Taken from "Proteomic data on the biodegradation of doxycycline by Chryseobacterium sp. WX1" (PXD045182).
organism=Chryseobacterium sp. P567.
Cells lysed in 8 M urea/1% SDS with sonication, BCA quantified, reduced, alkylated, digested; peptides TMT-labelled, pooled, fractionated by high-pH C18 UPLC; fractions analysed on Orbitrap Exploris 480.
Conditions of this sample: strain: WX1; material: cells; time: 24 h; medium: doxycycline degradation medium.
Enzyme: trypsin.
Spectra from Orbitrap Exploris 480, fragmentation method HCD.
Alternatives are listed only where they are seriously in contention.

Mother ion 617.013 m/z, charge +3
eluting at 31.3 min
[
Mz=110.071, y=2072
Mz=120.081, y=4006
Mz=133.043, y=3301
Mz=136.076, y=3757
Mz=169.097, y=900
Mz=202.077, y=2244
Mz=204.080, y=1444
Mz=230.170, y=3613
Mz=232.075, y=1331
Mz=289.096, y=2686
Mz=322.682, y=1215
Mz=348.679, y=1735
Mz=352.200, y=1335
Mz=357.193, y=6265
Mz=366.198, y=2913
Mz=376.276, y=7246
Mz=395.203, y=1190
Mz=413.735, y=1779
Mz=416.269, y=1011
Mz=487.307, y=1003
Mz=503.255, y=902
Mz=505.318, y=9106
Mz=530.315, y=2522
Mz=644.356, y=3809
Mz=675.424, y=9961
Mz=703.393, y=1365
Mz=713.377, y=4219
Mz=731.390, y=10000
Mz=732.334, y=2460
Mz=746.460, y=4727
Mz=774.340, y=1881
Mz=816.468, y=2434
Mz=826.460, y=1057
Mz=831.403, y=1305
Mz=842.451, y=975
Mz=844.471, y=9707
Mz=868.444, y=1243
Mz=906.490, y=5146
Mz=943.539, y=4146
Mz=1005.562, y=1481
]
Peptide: [TMT6plex]-SVNNSLVC[Carbamidomethyl]AGLEK[TMT6plex]
Conf.: confident, 99%
Other candidates: none
Monoisotopic mass: 1848.0181 Da
Cleavages seen: 10 of 12
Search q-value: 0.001
Specificity: one end was not made by the enzyme
Stretches of unproven order: S1-V2, G10-L11
Peak annotations:
731.390  b5
675.424  y4
844.471  b6
505.318  y2
376.276  y1
906.490  y6
746.460  y5
713.377  b5-H2O
943.539  b7
644.356  b4
230.170  whole tag
133.043  immonium C(cam)
289.096  int(C[Carbamidomethyl]AG)
530.315  b3
1005.562  y7
204.080  int(C[Carbamidomethyl]A-CO)
703.393  a5
232.075  int(C[Carbamidomethyl]A)
826.460  b6-H2O
416.269  b2
487.307  y2-H2O